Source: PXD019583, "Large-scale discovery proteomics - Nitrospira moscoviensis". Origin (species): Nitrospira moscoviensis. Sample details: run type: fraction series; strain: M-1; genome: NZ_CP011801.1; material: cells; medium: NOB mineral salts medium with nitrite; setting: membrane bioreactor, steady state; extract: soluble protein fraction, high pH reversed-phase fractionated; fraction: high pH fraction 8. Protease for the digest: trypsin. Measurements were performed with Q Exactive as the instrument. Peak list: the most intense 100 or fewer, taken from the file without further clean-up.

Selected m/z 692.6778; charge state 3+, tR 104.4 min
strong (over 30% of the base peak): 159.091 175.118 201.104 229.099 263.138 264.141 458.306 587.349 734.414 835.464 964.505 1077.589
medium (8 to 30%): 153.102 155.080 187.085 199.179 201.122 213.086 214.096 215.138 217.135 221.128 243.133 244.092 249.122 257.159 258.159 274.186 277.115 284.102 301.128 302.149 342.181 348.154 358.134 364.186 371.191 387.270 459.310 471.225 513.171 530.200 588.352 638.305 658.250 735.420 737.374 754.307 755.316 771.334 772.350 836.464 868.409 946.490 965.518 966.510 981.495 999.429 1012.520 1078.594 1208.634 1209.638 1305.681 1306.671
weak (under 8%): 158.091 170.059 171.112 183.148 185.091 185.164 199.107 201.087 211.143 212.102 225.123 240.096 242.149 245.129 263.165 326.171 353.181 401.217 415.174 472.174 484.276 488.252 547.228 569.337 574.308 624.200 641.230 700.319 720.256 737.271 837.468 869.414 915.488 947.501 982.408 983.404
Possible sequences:
1. WNNDQLPMIETFEALVR (0.99)
Modified residues: none | Chemical formula: C93H142N24O28S | Share of listed intensity explained: 65% | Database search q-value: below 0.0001 | From protein: Uncharacterized protein (NITMOv2_4591, A0A0K2GJ39) | Position in protein: 419-435 | Taxon: Nitrospira moscoviensis
Peak labels: y7 (835.464) | y1 (175.118) | y8 (964.505) | y4 (458.306) | y6 (734.414) | y5 (587.349) | imm. W (159.091) | int PM (229.099) | y9 (1077.589) | int PM-CO (201.104) | y7 13C (836.464) | b6-NH3 (754.307) | b6 (771.334) | y8-H2O (946.490) | int IE (243.133) | y6 13C (735.420) | y2 (274.186) | b5 (658.250) | int PMIE (471.225) | y9 13C (1078.594) | int LPM (342.181) | y5 13C (588.352) | int NDQ (358.134) | y10 (1208.634) | int MI-CO (217.135) | b2-NH3 (284.102) | y4 13C (459.310) | b2 (301.128) | int TF (249.122) | int TF-CO (221.128) | y3 (387.270) | b4 (530.200) | int FE (277.115) | int IE-CO (215.138) | int FEA (348.154) | y11 (1305.681) | b8 (999.429) | b4-NH3 (513.171) | b6-NH3 13C (755.316) | y2-NH3 (257.159) | y10 13C (1209.638) | int DQ (244.092) | int LP (211.143) | y7 13C2 (837.468) | int NNDQ (472.174) | y8-H2O 13C (947.501) | int QL (242.149) | b5-NH3 (641.230) | int IE-H2O (225.123) | y1-NH3 (158.091) | int MI (245.129) | int LP-CO (183.148) | y5-H2O (569.337) | b8-NH3 (982.408) | b8-NH3 13C (983.404) | int EA (201.087) | b3 (415.174)